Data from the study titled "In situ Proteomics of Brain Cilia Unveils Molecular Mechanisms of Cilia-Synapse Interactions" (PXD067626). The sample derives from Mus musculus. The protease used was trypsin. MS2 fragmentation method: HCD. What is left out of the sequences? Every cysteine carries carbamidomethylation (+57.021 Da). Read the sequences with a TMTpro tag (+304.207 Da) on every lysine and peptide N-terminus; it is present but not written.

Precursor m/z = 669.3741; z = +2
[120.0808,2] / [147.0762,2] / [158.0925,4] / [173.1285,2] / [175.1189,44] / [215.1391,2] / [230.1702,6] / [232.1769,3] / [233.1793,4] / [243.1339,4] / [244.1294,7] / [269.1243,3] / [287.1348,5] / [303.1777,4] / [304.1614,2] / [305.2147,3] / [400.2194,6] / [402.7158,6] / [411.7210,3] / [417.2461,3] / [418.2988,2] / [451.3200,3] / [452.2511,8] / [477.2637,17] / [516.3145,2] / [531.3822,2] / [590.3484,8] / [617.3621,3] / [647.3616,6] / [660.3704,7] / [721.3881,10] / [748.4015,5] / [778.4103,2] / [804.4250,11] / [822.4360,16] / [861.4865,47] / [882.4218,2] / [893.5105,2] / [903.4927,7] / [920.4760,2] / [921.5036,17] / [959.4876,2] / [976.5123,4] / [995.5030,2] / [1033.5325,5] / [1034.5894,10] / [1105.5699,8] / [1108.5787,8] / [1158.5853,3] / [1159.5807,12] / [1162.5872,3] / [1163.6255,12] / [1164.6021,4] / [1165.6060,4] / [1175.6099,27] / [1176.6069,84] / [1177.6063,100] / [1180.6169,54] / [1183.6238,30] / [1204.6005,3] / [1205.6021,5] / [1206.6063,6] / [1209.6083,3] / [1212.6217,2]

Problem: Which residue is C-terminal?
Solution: The residue is arginine (R).

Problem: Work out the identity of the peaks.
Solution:
158.0925	y(1)-17
175.1189	y(1)
287.1348	y(2)-17
304.1614	y(2)
305.2147	intact tag
400.2194	y(3)-17
417.2461	y(3)
477.2637	b(2)
516.3145	y(4)
590.3484	b(3)
617.3621	y(5)
660.3704	precursor-18^2+
721.3881	b(4)
748.4015	y(6)
804.4250	b(5)-18
822.4360	b(5)
861.4865	y(7)
893.5105	a(6)
903.4927	b(6)-18
921.5036	b(6)
959.4876	y(8)-17
976.5123	y(8)
1034.5894	b(7)
1163.6255	b(8)

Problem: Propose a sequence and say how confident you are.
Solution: GDIMTVLER, 99%

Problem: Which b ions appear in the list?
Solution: b2, b3, b4, b5, b6, b7 and b8.

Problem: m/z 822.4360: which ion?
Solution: m/z 822.4360 represents b(5), namely the first 5 residues (GDIMT), charge 1+.